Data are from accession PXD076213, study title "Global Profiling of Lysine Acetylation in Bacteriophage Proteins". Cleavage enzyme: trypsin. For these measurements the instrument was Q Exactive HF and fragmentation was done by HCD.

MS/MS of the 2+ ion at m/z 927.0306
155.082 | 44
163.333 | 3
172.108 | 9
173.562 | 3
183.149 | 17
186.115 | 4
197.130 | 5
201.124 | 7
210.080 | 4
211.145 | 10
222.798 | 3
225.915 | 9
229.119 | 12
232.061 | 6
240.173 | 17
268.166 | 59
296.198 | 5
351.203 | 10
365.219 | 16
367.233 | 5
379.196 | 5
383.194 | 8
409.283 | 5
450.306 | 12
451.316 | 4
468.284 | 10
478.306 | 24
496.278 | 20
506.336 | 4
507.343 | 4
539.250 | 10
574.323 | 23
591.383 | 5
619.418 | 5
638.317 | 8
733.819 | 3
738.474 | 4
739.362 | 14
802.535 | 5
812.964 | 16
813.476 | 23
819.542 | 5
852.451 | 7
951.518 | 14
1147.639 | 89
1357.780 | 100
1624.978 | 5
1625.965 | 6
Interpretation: VEPGLPIPVVITVYNDK, very high, 99%
Modified residues: none
Molecular formula: C87H141N19O25
Intensity explained: 77%
Cleavages seen: 9 of 16
Neutral mass: 1852.047 Da
Assignments:
  539.250 y4
  638.317 y5
  739.362 y6
  852.451 y7
  951.518 y8
  1147.639 y10
  574.323 y10^2
  1357.780 y12
  812.964 y15^2
  229.119 b2
  383.194 b4
  496.278 b5
  201.124 a2
  468.284 a5
  155.082 int. PG
  183.149 int. LP-28
  197.130 int. PV
  211.145 int. LP
  268.166 int. PGL
  296.198 int. PVV
  365.219 int. PGLP
  409.283 int. IPVV
  478.306 int. PGLPI
  506.336 int. PIPVV
  619.418 int. PIPVVI